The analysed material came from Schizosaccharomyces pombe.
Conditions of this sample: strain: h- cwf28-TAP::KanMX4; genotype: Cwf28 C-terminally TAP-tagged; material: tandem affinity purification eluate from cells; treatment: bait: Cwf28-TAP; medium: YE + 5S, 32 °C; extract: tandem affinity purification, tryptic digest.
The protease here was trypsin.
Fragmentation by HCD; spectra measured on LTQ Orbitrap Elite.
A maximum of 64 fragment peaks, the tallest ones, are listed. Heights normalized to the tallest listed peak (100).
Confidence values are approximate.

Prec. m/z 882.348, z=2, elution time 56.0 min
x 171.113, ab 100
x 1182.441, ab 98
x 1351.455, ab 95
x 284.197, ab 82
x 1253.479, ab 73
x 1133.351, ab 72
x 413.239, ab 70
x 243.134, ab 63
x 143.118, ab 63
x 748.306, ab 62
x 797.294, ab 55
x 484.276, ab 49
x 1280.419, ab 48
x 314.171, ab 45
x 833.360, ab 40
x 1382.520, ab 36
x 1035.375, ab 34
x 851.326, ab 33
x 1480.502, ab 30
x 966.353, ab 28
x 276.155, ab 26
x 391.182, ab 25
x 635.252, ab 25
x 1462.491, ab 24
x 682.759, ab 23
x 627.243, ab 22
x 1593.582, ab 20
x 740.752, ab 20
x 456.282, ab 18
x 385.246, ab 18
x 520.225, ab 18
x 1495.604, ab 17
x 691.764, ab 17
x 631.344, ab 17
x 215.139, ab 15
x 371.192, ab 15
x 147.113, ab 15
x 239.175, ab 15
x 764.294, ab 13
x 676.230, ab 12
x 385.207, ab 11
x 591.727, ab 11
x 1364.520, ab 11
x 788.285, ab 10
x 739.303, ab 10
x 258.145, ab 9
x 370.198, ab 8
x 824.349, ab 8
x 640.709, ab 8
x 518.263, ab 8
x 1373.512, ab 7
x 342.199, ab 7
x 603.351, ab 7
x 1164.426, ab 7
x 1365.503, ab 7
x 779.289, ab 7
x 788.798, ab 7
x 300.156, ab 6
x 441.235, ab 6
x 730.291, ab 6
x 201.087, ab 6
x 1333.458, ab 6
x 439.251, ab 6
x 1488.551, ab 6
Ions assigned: 147.113 is y1 +K; 276.155 is y2 +E; 391.182 is y3 +D; 520.225 is y4 +E; 635.252 is y5 +D; 764.294 is y6 +E; 851.326 is y7 +S; 966.353 is y8 +D; 1133.351 is y9 +S(ph); 1280.419 is y10 +F; 640.709 is y10(2+); 1351.455 is y11 +A; 676.230 is y11(2+); 1480.502 is y12 +E; 740.752 is y12(2+); 1593.582 is y13 +L; 797.294 is y13(2+); 171.113 is b2 +AV; 284.197 is b3 +L; 413.239 is b4 +E; 484.276 is b5 +A; 631.344 is b6 +F; 1373.512 is b12; 1488.551 is b13 +D; 258.145 is y2-18; 1035.375 is y9-98; 1182.441 is y10-98; 591.727 is y10-98(2+); 1253.479 is y11-98; 627.243 is y11-98(2+); 1382.520 is y12-98; 1462.491 is y12-18; 691.764 is y12-98(2+); 1495.604 is y13-98; 748.306 is y13-98(2+); 788.285 is y13-18(2+); 143.118 is a2; 385.246 is a4; 456.282 is a5; 603.351 is a6; 833.360 is p-98(2+); 201.087 is int(EA); 215.139 is int(LE-28); 243.134 is int(LE); 314.171 is int(LEA); 342.199 is int(VLE)
Putative peptide: AVLEAFS(ph)DSEDEDEK (prob. 99%)
Chemical formula: C70H107N16O35P | Theoretical neutral mass: 1762.6822 Da | Bond coverage: 13 of 14 | Order not fixed by the main ion series: A1-V2